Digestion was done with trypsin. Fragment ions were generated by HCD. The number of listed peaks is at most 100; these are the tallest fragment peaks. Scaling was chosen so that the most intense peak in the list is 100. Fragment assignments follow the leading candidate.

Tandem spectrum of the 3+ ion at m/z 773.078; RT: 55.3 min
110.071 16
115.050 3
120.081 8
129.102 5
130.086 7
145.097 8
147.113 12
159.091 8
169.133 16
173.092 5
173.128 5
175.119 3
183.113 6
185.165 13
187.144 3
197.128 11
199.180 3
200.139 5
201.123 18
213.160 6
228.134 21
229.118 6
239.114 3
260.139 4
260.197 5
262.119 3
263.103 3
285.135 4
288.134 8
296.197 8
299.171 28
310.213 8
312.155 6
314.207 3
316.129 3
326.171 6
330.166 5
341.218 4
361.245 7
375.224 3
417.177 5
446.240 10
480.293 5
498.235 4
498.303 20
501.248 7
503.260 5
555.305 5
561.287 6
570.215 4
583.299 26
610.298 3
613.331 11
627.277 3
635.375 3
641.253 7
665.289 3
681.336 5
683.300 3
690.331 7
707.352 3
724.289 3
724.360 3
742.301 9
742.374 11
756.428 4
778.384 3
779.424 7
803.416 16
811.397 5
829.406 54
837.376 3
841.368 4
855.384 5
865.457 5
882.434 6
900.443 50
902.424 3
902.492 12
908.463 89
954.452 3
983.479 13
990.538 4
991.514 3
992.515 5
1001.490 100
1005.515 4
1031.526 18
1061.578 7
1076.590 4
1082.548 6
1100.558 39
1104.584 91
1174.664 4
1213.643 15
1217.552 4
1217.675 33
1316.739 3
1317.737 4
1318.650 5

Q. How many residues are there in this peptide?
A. It contains 21 residues.

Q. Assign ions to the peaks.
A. 147.113 -> y1, 260.197 -> y2, 361.245 -> y3, 498.303 -> y4, 613.331 -> y5, 742.374 -> y6, 829.406 -> y7, 900.443 -> y8, 1001.490 -> y9, 501.248 -> y9^2+, 1100.558 -> y10, 1213.643 -> y11, 115.050 -> b1, 228.134 -> b2, 299.171 -> b3, 446.240 -> b4, 583.299 -> b5, 779.424 -> b7, 908.463 -> b8, 1005.515 -> b9, 503.260 -> b9^2+, 1104.584 -> b10, 1217.675 -> b11, 1316.739 -> b12, 129.102 -> y1-H2O, 130.086 -> y1-NH3, 480.293 -> y4-H2O, 724.360 -> y6-H2O, 811.397 -> y7-H2O, 882.434 -> y8-H2O, 983.479 -> y9-H2O, 1082.548 -> y10-H2O, 200.139 -> a2, 555.305 -> a5, 1076.590 -> a10, 145.097 -> internal TA-CO, 169.133 -> internal PV-CO, 173.092 -> internal TA, 173.128 -> internal VT-CO, 183.113 -> internal VT-H2O, 185.165 -> internal VL-CO, 197.128 -> internal PV, 201.123 -> internal VT, 213.160 -> internal VL, 229.118 -> internal VE, 239.114 -> internal HT, 285.135 -> internal FH, 296.197 -> internal LVT-H2O, 310.213 -> internal PVL, 314.207 -> internal LVT, 326.171 -> internal PVE, 635.375 -> internal PVEPVL, 110.071 -> imm(H), 120.081 -> imm(F), 1317.737 -> b12 M+1

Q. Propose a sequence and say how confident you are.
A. {"[+43.0058]-ALAFHPVEPVLVTASEDHTLK": "near certain, 99%"}

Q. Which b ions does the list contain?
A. b1, b2, b3, b4, b5, b7, b8, b9, b10, b11 and b12.